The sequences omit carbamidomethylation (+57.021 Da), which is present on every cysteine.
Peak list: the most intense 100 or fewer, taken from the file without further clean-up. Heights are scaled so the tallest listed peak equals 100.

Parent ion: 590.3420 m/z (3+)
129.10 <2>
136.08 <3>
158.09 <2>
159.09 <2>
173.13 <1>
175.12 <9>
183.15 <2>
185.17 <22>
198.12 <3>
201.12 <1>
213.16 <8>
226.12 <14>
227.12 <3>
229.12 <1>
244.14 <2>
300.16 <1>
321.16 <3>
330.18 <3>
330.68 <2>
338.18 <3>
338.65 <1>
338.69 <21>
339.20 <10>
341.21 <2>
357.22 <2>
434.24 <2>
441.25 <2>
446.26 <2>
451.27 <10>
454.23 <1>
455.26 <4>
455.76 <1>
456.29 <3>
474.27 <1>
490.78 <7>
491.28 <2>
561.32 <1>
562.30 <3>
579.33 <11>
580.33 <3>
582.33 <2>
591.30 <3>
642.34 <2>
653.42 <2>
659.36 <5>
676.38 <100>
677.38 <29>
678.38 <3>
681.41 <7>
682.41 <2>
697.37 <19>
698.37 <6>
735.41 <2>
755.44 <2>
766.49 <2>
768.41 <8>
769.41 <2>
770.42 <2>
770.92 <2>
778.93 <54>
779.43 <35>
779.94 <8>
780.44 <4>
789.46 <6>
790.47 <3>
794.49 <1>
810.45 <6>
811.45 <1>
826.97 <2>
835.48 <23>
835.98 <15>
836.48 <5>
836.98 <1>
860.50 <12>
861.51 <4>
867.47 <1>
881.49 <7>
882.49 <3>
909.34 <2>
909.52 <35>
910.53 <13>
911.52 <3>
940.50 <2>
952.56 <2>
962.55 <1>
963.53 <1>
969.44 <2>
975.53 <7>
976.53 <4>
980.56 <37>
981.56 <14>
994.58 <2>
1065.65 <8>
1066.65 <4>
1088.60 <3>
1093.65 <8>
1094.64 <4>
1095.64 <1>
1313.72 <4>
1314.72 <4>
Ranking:
#1 VLSRPQIDALPQIYR | 99%
Modified residues: none
Chemical formula: C80H133N23O22
Mass error: +2.6 ppm
Intensity explained: 86%
Backbone bonds with an ion: 13 of 14
Observed mass: 1768.004 Da
Stretches of unproven order: P5-Q6
Fragment assignments: imm. Y (136.08), y1-NH3 (158.09), internal LS-CO (173.13), y1 (175.12), a2 (185.17), internal PQ-CO (198.12), internal LS (201.12), b2 (213.16), internal PQ (226.12), internal ID (229.12), internal SR (244.14), internal IDA (300.16), y2-NH3 (321.16), y5-NH3^2+ (330.18), y5-NH3^2+ isotope (330.68), y2 (338.18), y5^2+ (338.69), b6^2+ (341.21), internal LSR (357.22), y3-NH3 (434.24), b8-H2O^2+ (446.26), y3 (451.27), internal PQID (454.23), b8^2+ (455.26), b8^2+ isotope (455.76), b4 (456.29), b9^2+ (490.78), b9^2+ isotope (491.28), y4-H2O (561.32), y4-NH3 (562.30), y4 (579.33), y4 isotope (580.33), a6 (653.42), y5-NH3 (659.36), y5 (676.38), y5 isotope (677.38), y5 2nd isotope (678.38), b6 (681.41), b6 isotope (682.41), y12^2+ (735.41), a7 (766.49), y13^2+ (778.93), y13^2+ isotope (779.43), y13^2+ 2nd isotope (779.94), y13^2+ 3rd isotope (780.44), y6 (789.46), y6 isotope (790.47), b7 (794.49), y14-NH3^2+ (826.97), y14^2+ (835.48), y14^2+ isotope (835.98), y14^2+ 2nd isotope (836.48), y14^2+ 3rd isotope (836.98), y7 (860.50), y7 isotope (861.51), b8 (909.52), b8 isotope (910.53), b8 2nd isotope (911.52), a9 (952.56), b9-H2O (962.55), b9-NH3 (963.53), y8 (975.53), y8 isotope (976.53), b9 (980.56), b9 isotope (981.56), a10 (1065.65), a10 isotope (1066.65), y9 (1088.60), b10 (1093.65), y11 (1313.72), y11 isotope (1314.72)

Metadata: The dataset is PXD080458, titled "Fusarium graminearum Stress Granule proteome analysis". Biological source: Fusarium graminearum. Sample details: extract: stress granule-enriched fraction. Proteolysis was carried out with trypsin. Instrument: Q Exactive.